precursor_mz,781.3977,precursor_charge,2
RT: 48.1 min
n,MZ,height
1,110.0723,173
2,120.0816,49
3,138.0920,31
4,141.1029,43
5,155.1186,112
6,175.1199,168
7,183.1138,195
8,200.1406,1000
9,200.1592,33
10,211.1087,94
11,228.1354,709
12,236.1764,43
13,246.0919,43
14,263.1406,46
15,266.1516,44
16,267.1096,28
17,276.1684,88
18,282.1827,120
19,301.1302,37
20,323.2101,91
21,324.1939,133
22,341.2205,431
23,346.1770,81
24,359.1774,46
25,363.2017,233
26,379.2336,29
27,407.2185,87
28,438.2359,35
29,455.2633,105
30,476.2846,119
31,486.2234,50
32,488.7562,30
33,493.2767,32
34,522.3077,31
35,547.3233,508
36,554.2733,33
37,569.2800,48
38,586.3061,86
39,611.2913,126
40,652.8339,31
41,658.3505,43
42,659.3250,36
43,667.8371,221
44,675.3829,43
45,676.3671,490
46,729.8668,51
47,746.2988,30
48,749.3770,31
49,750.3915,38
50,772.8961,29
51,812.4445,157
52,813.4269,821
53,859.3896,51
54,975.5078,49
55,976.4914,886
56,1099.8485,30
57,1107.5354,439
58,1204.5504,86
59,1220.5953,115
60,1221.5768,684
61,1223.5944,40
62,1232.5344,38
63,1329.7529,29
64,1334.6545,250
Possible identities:
1) NLLNMYHQ(+0.98)ALSTR [99%]
Backbone bonds with an ion: 11 of 12
Taxon: Homo sapiens
Labelled peaks: immonium H 110.0723, y1 175.1199, a2 200.1406, b2-NH3 211.1087, b2 228.1354, NM internal 246.0919, HQ(+0.98) internal 267.1096, y2 276.1684, YH internal 301.1302, b3-H2O 323.2101, b3-NH3 324.1939, b3 341.2205, y3-NH3 346.1770, LNM internal 359.1774, y3 363.2017, y7^2+ 407.2185, b4-NH3 438.2359, b4 455.2633, y4 476.2846, y5 547.3233, y9^2+ 554.2733, b5-NH3 569.2800, b5 586.3061, y10^2+ 611.2913, y6-H2O 658.3505, y11-NH3^2+ 659.3250, y11^2+ 667.8371, y6 676.3671, b6 749.3770, y7 813.4269, y8 976.4914, y9 1107.5354, y10-NH3 1204.5504, y10 1221.5768, y11 1334.6545

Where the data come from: The material is from Homo sapiens. The proteins were cleaved with trypsin. Fragmentation | HCD.